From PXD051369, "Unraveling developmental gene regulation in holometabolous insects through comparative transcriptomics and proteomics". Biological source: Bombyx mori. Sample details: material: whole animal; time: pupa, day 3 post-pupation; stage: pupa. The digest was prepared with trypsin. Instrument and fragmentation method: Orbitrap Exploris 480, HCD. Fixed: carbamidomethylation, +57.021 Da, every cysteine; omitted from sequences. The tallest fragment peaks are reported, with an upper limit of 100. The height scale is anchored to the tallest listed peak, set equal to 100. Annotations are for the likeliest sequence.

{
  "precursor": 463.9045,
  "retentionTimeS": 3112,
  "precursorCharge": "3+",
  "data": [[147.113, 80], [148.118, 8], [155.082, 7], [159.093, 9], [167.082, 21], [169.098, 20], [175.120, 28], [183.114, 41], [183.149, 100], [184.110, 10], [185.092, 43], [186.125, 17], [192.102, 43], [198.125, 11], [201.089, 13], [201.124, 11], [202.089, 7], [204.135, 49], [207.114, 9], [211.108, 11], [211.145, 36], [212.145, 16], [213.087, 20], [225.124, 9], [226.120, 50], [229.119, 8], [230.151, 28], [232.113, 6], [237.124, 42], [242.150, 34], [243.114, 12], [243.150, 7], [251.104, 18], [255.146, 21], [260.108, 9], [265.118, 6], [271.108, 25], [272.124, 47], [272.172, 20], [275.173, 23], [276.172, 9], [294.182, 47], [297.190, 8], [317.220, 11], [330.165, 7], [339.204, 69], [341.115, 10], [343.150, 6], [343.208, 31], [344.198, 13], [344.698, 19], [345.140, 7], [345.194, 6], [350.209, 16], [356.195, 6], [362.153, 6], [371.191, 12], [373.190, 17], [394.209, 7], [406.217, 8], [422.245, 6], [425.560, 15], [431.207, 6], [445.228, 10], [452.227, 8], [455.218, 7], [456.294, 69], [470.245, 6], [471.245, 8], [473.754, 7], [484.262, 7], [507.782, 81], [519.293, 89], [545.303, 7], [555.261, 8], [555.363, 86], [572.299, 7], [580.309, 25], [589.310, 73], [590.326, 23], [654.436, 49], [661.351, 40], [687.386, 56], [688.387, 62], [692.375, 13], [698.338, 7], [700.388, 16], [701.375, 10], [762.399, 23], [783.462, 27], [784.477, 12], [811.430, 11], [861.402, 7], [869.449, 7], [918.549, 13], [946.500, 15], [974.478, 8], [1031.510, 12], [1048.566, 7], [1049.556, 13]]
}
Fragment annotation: 147.113 y1; 148.118 y1 isotope; 185.092 a2; 186.125 y2-H2O; 204.135 y2; 213.087 b2; 317.220 y3; 343.150 b6-H2O++; 344.198 y6++; 422.245 y7++; 425.560 y11+++; 484.262 internal PLCL; 507.782 y9++; 589.310 y10++; 590.326 y5; 687.386 y6
Suggested sequence: DPYGNRPLCLGK
Estimated confidence: 0.99
Formula: C60H96N18O18S | Calculated monoisotopic mass: 1388.6871 Da | Matched intensity: 23% | Bond coverage: 9 of 11 | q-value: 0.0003 | Measured neutral mass: 1388.692 Da | Order not fixed by the main ion series: G4-N5, L8-C9
Probably co-isolated: AAEVVLAPR (2+, m/z 463.28): 175.120 y1; 272.124 b3; 272.172 y2; 343.208 y3; 371.191 b4; 456.294 y4; 555.363 y5